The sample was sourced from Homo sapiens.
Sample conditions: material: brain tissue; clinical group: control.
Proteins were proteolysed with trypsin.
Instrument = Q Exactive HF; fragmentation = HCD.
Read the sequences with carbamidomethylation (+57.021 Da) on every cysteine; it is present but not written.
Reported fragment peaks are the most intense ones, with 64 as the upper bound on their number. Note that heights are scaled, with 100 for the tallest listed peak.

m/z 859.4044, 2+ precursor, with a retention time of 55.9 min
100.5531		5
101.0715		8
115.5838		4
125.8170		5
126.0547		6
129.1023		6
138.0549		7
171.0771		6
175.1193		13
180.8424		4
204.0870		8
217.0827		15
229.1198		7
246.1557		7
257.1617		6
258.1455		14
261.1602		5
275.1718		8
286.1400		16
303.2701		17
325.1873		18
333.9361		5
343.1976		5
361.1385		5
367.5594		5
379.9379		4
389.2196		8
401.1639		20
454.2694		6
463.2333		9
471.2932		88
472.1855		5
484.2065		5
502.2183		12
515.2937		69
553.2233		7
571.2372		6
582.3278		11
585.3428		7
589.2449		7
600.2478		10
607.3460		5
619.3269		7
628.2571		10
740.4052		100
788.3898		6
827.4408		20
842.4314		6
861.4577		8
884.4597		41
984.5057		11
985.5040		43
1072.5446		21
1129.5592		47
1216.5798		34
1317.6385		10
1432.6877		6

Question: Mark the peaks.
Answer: 175.1193 y1; 217.0827 int DT; 229.1198 int LD; 246.1557 y2; 258.1455 a3; 286.1400 b3; 361.1385 int DTSG; 401.1639 b4; 484.2065 b5-H2O; 502.2183 b5; 515.2937 y5; 571.2372 b6-H2O; 589.2449 b6; 628.2571 b7-H2O; 740.4052 y8; 827.4408 y9; 884.4597 y10; 985.5040 y11; 1072.5446 y12; 1129.5592 y13; 1216.5798 y14; 1317.6385 y15

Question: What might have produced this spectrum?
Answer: DGLDTSGSTGSPGAPTAAR
Chance of being right: 0.99

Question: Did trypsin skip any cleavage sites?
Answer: Missed cleavages: none.

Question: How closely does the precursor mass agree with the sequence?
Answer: m/z (calc) = 859.4030; error = +1.6 ppm.

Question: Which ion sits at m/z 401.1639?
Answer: The annotation at m/z 401.1639 is b4, which stands for the first 4 residues (DGLD), charge 1+.

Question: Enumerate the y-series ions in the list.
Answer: y1, y2, y5, y8, y9, y10, y11, y12, y13, y14 and y15.